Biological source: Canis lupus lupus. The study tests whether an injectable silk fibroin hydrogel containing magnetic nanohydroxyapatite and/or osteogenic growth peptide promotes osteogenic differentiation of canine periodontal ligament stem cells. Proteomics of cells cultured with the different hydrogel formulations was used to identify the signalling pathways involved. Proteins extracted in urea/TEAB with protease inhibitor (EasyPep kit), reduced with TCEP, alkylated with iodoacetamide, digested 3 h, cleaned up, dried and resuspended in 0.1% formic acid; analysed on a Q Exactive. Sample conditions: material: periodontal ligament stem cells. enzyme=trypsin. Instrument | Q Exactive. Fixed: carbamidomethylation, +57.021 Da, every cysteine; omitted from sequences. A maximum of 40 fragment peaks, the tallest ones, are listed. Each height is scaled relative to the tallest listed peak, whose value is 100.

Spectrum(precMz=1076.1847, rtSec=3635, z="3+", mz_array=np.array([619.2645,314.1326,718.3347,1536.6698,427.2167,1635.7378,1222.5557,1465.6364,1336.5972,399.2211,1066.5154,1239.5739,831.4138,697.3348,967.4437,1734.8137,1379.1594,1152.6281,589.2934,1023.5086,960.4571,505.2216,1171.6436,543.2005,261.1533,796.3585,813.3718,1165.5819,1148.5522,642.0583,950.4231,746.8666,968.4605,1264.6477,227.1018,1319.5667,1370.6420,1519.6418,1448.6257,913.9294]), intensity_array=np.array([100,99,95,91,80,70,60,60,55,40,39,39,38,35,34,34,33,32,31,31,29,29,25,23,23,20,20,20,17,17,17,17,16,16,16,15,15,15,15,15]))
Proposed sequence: SEPIPESNDGPVK(carb)VVVAENFDEIVNDENK
Confidence: 0.90
Modifications: carbamylation on K13
Chemical formula: C138H216N36O53
Mass error: +0.3 ppm
Backbone bonds with an ion: 15 of 28
Organism: Canis lupus
Stretches of unproven order: S1-P3, P5-V12, N19-D21, D26-E27, N28-K29
Assigned peaks: {"227.1018": "int. EP", "261.1533": "y(2)", "314.1326": "b(3)", "399.2211": "a(4)", "427.2167": "b(4)", "505.2216": "y(4)", "543.2005": "int. PESND", "619.2645": "y(5)", "697.3348": "b(13)(2+)", "718.3347": "y(6)", "746.8666": "b(14)(2+)", "831.4138": "y(7)", "960.4571": "y(8)", "1222.5557": "b(12)", "1319.5667": "y(11)-NH3", "1336.5972": "y(11)", "1448.6257": "y(12)-NH3", "1465.6364": "y(12)", "1519.6418": "y(13)-NH3", "1536.6698": "y(13)", "1635.7378": "y(14)", "1734.8137": "y(15)"}